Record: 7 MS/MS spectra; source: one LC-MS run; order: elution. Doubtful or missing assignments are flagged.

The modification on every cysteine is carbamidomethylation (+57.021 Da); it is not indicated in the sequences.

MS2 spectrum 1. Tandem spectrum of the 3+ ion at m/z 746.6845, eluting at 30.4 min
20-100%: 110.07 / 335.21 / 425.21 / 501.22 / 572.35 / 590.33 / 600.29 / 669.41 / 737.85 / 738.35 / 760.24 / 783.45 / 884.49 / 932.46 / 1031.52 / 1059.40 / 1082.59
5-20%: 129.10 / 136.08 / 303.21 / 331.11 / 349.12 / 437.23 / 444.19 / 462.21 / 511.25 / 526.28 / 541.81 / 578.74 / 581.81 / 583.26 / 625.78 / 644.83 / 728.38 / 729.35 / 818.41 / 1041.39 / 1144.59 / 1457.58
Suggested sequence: WLHCMTDDPPTTNPPTARK
Probability: 90%
Identified fragments: 303.21: y2, 572.35: y5, 669.41: y6, 335.21: y6^2, 783.45: y7, 884.49: y8, 1082.59: y10, 541.81: y10^2, 590.33: y11^2, 437.23: b3, 1059.40: b8, 578.74: b9^2, 129.10: y1-H2O, 581.81: y11-NH3^2, 1041.39: b8-H2O, 511.25: internal-PPTTN, 110.07: immonium H

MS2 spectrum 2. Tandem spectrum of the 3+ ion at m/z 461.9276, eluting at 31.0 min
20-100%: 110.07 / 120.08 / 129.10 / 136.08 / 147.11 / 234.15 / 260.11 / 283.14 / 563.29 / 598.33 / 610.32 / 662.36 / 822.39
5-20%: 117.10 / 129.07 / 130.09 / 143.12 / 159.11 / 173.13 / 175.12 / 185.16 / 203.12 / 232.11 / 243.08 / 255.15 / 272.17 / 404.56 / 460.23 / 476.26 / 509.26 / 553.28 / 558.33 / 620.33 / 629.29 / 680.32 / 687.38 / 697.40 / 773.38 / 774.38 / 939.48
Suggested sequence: RIQAEVEAQLAR
Probability: 90%
Identified fragments: 175.12: y1, 558.33: y5, 687.38: y6, 598.33: b5, 697.40: b6

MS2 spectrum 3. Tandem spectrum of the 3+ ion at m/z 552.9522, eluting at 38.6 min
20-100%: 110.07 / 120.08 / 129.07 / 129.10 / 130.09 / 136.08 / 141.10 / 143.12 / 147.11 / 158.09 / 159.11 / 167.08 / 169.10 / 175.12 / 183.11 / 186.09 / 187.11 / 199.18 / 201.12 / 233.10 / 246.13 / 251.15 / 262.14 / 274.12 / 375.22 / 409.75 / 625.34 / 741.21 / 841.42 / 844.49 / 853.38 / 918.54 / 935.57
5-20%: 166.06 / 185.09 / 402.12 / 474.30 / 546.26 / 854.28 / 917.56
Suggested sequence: [-17.0265]-QVEEALHQLHARDK
Probability: 60%
Identified fragments: 147.11: y1, 262.14: y2, 129.10: y1-H2O, 130.09: y1-NH3, 183.11: a2, 110.07: immonium H

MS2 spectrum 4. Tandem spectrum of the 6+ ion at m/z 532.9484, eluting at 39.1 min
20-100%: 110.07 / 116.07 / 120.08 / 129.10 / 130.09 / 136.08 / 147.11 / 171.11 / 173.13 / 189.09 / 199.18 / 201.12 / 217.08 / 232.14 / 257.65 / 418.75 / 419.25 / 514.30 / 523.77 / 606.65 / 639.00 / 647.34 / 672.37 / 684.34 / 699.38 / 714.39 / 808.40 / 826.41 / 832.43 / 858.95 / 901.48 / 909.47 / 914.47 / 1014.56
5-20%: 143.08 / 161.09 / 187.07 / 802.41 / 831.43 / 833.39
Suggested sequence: STSQRIEVLYTPTAMIRPEPAHPREGQK
Probability: 90%
Identified fragments: 147.11: y1, 714.39: y6, 858.95: y15^2, 909.47: y16^2, 606.65: y16^3, 639.00: y17^3, 189.09: b2, 802.41: b7, 901.48: b8, 1014.56: b9, 129.10: y1-H2O, 130.09: y1-NH3, 831.43: b15-NH3^2, 161.09: a2, 110.07: immonium H, 136.08: immonium Y

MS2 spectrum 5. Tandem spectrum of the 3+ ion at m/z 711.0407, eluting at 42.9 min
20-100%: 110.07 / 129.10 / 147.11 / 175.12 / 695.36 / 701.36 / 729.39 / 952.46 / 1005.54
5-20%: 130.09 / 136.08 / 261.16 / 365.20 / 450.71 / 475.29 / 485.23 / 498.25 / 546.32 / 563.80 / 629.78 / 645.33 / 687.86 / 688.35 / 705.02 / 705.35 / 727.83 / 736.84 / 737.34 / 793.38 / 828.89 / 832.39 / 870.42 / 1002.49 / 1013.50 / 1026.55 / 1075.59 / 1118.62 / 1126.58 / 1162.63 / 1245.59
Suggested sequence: KHTSSSGQSIIYIPQDITR
Probability: 90%
Identified fragments: 175.12: y1, 729.39: y6, 365.20: y6^2, 1005.54: y8, 1118.62: y9, 450.71: b9^2, 1013.50: b10, 1126.58: b11, 563.80: b11^2, 645.33: b12^2, 498.25: b10-H2O^2, 110.07: immonium H, 136.08: immonium Y
Likely co-fragmented peptide: KVCIDSEHSSDTLLATLNK, 3+, precursor 711.03. Ions: 147.11: y1, 261.16: y2, 475.29: y4, 546.32: y5, 832.39: b7, 1162.63: y11

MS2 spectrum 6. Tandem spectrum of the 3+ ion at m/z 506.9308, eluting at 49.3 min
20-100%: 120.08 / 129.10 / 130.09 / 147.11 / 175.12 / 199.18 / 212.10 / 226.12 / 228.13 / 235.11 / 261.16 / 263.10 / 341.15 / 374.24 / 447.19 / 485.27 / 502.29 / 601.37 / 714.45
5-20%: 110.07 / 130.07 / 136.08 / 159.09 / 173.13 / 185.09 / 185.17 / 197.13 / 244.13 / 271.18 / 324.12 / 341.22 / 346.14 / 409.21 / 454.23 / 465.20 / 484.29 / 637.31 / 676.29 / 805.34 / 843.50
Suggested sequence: FDTTPNELVQLNK
Probability: 99%
Identified fragments: 147.11: y1, 261.16: y2, 374.24: y3, 502.29: y4, 601.37: y5, 714.45: y6, 843.50: y7, 263.10: b2, 465.20: b4, 676.29: b6, 805.34: b7, 129.10: y1-H2O, 130.09: y1-NH3, 244.13: y2-NH3, 484.29: y4-H2O, 485.27: y4-NH3, 346.14: b3-H2O, 447.19: b4-H2O, 235.11: a2, 212.10: internal-PN, 228.13: internal-VQ, 341.15: internal-PNE, 341.22: internal-LVQ, 454.23: internal-PNEL, 120.08: immonium F

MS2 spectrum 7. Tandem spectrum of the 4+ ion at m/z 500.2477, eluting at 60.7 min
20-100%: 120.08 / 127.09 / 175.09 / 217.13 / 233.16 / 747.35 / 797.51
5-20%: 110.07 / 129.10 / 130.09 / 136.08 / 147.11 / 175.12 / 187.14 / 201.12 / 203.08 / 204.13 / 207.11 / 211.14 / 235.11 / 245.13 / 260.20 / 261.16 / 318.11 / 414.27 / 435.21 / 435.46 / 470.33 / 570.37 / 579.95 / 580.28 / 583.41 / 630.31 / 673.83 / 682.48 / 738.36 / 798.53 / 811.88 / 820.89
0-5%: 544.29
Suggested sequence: FLPFSFEHIREGKFDE
Probability: 90%
Identified fragments: 630.31: y10^2, 747.35: y12^2, 820.89: y13^2, 579.95: y14^3, 435.21: y14^4, 261.16: b2, 738.36: y12-H2O^2, 811.88: y13-H2O^2, 233.16: a2, 207.11: internal-FS-CO, 211.14: internal-LP, 217.13: internal-PF-CO, 235.11: internal-FS, 245.13: internal-PF, 110.07: immonium H, 120.08: immonium F, 435.46: y14^4 isotope, 580.28: y14^3 isotope

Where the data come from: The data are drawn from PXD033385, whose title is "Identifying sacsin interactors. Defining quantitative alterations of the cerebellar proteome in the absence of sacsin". Organisms in this study: Homo sapiens and Mus musculus. Conditions of this sample: strain: C57BL/6; material: cerebellum; genotype: wild type; extract: whole tissue lysate (8 M urea); method: Orbitrap Exploris 480. Proteins were cut into peptides with trypsin. Fragment ions were generated by HCD.